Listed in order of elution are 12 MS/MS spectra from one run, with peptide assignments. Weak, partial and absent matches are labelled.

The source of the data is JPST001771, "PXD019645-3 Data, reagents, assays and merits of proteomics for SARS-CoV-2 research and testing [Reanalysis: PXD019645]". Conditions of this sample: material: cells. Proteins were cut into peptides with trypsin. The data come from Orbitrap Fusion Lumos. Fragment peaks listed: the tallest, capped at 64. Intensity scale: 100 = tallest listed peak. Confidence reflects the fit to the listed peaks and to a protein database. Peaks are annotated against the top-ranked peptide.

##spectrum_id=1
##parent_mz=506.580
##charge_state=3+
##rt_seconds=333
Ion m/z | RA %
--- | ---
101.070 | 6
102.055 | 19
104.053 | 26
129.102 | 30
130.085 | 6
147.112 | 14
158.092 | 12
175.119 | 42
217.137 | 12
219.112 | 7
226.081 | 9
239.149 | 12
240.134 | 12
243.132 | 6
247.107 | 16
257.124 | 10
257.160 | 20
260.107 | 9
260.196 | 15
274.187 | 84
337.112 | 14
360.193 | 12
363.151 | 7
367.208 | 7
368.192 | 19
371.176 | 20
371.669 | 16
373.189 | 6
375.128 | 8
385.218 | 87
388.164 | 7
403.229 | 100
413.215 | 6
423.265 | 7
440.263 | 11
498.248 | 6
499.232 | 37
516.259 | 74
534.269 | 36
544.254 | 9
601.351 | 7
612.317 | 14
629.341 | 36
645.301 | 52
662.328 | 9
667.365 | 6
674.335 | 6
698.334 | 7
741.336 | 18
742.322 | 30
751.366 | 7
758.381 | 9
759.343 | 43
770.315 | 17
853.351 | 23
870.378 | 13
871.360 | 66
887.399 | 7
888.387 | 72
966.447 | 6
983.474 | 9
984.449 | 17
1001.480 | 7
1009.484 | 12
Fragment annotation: y1 (175.119); y2 (274.187); y9²⁺ (516.259); b2 (243.132); b7 (742.322); y1-NH3 (158.092); y2-NH3 (257.160); a1 (102.055); int(DMQ) (375.128); immonium Q (101.070); immonium M (104.053)
Suggested sequence: ELEDGPTDMQKVR
How sure: 0.45

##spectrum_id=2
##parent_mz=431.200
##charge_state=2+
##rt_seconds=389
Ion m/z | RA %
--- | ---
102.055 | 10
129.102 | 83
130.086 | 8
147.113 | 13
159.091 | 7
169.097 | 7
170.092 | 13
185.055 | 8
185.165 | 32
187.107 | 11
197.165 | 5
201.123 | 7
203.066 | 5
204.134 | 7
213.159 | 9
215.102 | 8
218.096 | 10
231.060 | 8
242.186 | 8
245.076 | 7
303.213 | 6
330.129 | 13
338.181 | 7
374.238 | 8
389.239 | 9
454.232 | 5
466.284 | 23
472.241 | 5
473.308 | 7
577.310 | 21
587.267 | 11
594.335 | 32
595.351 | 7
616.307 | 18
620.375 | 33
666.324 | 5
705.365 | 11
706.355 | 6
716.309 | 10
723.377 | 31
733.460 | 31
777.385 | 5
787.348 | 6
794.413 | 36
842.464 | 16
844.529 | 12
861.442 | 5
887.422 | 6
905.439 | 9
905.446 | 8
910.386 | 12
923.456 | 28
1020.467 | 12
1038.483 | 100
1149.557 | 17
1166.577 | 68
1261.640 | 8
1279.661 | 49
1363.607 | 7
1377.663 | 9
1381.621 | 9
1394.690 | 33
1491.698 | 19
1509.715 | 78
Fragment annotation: y1 (147.113); y2 (204.134); y5 (616.307); y1-H2O (129.102); y1-NH3 (130.086); y2-NH3 (187.107); a2 (218.096); immonium E (102.055); immonium W (159.091)
Suggested sequence: NMWPEGK
How sure: 0.50

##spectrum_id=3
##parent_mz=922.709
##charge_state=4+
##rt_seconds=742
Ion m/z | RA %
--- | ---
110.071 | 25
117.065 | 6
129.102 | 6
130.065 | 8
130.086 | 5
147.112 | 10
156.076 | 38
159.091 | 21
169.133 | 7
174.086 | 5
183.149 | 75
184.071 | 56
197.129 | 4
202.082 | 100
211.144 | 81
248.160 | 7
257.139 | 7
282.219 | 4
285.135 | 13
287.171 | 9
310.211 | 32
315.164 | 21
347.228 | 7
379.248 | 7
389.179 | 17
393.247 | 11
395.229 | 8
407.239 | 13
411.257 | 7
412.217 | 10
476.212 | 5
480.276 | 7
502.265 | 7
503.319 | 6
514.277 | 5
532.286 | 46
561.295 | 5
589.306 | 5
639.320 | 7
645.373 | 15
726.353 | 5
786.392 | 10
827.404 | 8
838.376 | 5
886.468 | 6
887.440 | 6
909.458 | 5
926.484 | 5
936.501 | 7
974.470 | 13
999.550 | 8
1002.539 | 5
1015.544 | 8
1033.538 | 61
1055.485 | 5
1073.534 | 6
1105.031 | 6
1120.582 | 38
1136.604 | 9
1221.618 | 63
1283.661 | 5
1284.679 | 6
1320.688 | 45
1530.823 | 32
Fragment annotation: no ion series assigned
Suggested sequence: unassigned

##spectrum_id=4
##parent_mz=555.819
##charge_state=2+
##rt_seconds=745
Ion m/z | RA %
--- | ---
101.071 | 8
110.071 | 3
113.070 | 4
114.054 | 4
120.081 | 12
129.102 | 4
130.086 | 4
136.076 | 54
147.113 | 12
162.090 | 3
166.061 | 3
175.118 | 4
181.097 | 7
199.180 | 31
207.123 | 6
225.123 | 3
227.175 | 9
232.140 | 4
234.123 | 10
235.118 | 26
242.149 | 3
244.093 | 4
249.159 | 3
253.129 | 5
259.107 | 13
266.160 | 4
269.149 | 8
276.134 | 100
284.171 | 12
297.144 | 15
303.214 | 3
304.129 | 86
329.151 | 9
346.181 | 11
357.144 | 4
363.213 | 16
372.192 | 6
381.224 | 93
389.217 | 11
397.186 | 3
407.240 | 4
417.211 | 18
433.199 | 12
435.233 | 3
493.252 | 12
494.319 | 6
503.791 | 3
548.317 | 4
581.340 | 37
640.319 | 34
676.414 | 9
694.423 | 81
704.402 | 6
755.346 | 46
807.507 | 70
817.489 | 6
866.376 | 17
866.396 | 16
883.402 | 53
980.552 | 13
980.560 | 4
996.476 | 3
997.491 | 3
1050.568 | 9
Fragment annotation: no ion series assigned
Suggested sequence: no peptide assigned

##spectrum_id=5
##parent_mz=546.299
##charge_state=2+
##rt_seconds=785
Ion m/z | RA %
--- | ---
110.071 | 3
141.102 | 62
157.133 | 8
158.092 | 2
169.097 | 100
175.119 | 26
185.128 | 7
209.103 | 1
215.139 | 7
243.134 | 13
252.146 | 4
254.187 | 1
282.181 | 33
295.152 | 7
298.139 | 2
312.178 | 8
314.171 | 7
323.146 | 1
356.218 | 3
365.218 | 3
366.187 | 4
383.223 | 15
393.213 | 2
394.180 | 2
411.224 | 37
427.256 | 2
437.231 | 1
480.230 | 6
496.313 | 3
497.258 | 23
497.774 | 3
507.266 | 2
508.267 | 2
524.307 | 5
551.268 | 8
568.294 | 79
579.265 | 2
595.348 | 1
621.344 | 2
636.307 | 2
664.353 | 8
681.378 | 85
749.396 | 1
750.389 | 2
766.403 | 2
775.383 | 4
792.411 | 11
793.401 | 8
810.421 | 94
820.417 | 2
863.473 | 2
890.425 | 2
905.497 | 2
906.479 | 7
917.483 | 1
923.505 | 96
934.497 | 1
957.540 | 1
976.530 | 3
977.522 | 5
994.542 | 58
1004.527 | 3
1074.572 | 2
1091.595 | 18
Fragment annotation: no ion series assigned
Suggested sequence: unknown

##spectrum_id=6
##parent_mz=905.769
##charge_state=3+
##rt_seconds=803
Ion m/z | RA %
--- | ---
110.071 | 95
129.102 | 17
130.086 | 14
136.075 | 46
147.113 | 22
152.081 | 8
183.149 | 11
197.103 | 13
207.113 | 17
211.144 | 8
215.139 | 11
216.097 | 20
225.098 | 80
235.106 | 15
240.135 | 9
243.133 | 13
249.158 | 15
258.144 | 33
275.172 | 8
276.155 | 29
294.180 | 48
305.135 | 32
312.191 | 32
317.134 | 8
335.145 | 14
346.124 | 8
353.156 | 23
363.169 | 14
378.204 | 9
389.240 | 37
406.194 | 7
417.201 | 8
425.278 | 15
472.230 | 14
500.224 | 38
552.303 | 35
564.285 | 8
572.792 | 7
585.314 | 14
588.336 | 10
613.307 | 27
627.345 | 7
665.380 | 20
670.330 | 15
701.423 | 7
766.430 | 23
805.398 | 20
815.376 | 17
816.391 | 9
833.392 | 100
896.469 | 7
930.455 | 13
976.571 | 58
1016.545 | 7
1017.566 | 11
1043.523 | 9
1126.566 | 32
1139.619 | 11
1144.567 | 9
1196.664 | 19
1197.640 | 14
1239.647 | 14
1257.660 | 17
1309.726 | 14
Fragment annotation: no ion series assigned
Suggested sequence: not identified

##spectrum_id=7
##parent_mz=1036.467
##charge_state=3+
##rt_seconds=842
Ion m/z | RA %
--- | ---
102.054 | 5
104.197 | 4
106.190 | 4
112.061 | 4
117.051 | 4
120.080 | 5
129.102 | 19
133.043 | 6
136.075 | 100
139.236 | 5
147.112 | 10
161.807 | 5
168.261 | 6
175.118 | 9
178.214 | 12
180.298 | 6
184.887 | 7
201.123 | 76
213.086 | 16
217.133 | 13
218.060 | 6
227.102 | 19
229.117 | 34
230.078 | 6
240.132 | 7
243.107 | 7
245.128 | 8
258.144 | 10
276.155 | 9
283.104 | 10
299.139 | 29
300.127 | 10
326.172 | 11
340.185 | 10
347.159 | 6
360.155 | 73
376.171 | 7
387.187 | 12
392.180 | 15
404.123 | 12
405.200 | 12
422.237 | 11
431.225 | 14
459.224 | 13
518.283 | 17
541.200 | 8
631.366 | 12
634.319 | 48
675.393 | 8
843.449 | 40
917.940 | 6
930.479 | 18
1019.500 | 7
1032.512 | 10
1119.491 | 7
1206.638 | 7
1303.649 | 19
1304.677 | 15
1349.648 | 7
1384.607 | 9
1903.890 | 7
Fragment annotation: no ion series assigned
Suggested sequence: no confident match

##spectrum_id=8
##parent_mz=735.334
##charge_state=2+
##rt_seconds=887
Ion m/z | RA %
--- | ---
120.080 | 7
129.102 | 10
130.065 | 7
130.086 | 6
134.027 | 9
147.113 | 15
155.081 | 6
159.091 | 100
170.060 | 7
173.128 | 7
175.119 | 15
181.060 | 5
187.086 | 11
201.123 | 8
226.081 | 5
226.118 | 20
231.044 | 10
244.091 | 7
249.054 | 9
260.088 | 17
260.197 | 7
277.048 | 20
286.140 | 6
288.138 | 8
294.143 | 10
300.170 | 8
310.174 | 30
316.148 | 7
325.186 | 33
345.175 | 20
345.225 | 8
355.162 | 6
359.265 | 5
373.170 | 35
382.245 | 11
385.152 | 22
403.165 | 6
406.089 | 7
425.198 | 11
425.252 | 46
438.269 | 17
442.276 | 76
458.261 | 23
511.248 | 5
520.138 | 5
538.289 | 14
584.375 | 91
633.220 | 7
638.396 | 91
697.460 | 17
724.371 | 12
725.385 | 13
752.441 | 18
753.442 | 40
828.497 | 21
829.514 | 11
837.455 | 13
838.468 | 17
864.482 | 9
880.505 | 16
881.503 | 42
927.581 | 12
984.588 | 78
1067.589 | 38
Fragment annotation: no ion series assigned
Suggested sequence: none found

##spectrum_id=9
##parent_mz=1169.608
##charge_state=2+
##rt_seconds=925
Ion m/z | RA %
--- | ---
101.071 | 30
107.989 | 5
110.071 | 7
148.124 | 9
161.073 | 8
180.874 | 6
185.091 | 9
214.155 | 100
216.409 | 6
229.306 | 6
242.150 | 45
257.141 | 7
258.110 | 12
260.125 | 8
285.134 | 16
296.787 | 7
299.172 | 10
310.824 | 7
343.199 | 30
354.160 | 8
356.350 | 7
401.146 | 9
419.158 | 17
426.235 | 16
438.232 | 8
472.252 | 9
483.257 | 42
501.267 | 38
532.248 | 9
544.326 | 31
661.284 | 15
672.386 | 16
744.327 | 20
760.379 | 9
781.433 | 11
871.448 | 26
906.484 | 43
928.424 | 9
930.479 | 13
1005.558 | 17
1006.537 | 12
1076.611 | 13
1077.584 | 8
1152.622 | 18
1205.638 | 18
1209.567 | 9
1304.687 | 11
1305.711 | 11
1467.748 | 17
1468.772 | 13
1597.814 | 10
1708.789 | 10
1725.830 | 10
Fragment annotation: no ion series assigned
Suggested sequence: unidentified

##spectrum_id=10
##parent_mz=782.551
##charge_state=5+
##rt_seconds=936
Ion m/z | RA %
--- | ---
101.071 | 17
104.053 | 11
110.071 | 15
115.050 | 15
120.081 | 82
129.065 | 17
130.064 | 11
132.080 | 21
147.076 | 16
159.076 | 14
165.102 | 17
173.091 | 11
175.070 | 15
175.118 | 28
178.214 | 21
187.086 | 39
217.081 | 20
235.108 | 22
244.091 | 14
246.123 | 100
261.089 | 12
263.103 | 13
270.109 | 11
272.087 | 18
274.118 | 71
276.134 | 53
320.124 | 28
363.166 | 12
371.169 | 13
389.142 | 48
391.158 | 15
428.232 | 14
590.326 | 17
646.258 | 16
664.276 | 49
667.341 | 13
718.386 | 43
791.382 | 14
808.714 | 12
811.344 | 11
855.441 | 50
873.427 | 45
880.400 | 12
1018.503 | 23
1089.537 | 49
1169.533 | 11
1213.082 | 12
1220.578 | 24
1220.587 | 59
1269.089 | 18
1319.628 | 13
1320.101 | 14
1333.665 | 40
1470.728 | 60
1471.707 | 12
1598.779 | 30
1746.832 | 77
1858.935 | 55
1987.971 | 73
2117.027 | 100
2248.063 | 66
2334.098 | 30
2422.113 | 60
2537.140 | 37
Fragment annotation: y1 (175.118); y5 (590.326); y6 (718.386); y7 (855.441); y7²⁺ (428.232); y8 (1018.503); y9 (1089.537); y10 (1220.587); y11 (1333.665); y11²⁺ (667.341); y12 (1470.728); y13 (1598.779); y14²⁺ (873.427); y15 (1858.935); y16 (1987.971); y17 (2117.027); y18 (2248.063); y20 (2422.113); y21 (2537.140); y21²⁺ (1269.089); y22²⁺ (1319.628); b2 (274.118); b3 (389.142); b6 (664.276); b7 (811.344); y13-NH3²⁺ (791.382); b6-H2O (646.258); a2 (246.123); int(GA) (129.065); int(SS-CO) (147.076); int(SA) (159.076); int(AT) (173.091); int(SS) (175.070); int(TD) (217.081); int(AY) (235.108); int(ME) (261.089); int(DF) (263.103); int(FQ) (276.134); int(DFG) (320.124); int(FQS) (363.166); int(DFGA) (391.158); immonium Q (101.071); immonium M (104.053); immonium H (110.071); immonium F (120.081)
Suggested sequence: SWDFGAFQSSSATDSSMEEIFQHLMAYHQEASKR
How sure: 0.99

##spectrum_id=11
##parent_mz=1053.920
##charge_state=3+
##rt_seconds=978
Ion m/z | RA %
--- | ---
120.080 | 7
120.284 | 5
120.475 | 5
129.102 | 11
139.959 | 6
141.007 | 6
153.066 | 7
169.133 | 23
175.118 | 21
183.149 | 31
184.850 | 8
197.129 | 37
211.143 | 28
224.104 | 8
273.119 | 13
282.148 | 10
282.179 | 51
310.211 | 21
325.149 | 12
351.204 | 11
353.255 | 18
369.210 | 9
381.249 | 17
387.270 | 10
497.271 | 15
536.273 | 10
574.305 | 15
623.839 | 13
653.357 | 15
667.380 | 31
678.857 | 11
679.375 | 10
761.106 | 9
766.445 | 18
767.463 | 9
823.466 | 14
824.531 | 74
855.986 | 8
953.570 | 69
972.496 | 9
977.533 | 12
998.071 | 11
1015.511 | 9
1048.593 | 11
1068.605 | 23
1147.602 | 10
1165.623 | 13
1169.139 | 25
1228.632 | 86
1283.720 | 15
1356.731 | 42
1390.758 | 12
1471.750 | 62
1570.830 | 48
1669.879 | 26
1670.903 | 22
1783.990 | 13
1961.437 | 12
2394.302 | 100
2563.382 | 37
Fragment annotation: no ion series assigned
Suggested sequence: unknown

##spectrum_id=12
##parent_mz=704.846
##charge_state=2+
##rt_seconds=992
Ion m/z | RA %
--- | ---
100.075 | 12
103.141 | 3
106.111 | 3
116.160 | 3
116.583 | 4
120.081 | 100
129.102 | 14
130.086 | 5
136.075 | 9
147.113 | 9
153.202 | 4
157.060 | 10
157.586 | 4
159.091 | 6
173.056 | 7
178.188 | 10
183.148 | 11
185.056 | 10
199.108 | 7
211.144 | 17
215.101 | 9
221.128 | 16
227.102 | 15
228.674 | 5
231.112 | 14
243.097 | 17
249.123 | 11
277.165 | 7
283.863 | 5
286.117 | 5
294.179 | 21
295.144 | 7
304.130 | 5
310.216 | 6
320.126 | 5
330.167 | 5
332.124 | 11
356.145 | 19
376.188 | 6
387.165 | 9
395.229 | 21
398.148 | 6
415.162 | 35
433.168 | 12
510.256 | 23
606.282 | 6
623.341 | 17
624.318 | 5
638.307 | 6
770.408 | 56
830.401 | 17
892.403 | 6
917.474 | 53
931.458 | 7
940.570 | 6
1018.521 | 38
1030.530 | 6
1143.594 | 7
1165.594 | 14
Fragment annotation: no ion series assigned
Suggested sequence: unidentified